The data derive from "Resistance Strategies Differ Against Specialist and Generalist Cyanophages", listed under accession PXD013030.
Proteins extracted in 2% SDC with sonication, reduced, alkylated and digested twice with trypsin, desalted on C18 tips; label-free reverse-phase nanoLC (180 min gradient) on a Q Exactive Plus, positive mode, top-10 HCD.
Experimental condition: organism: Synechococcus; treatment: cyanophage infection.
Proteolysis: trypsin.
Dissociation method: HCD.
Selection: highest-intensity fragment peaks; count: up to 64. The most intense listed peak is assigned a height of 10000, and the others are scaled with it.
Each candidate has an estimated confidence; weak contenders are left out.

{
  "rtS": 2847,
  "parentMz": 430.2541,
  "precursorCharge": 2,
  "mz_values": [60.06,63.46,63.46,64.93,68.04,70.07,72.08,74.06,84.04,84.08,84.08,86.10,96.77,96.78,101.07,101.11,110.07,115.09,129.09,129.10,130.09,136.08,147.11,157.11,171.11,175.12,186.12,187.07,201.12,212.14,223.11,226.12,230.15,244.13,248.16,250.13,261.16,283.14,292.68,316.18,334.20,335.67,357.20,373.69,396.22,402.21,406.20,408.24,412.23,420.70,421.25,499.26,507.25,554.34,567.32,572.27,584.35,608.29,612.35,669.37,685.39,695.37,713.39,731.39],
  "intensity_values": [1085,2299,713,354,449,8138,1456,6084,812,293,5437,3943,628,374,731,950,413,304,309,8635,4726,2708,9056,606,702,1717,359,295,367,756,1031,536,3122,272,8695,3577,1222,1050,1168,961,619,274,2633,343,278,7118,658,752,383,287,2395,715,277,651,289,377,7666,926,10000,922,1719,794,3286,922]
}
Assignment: RSTGPITK (90%)
Formula: C36H66N12O12; Share of listed intensity explained: 75%; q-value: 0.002; Specificity: one end was not made by the enzyme
Annotated peaks: P immonium at 70.07 | T immonium at 74.06 | K-NH3 immonium at 84.08 | L/I immonium at 86.10 | K immonium at 101.11 | y_1-H2O at 129.10 | y_1-NH3 at 130.09 | y_1 at 147.11 | y_2-H2O at 230.15 | y_2 at 248.16 | b_5^2 at 250.13 | b_7^2 at 357.20 | b_4 at 402.21 | precursor-H2O^2 at 421.25 | b_5 at 499.26 | a_6 at 584.35 | b_6 at 612.35 | y_7-H2O at 685.39 | b_7 at 713.39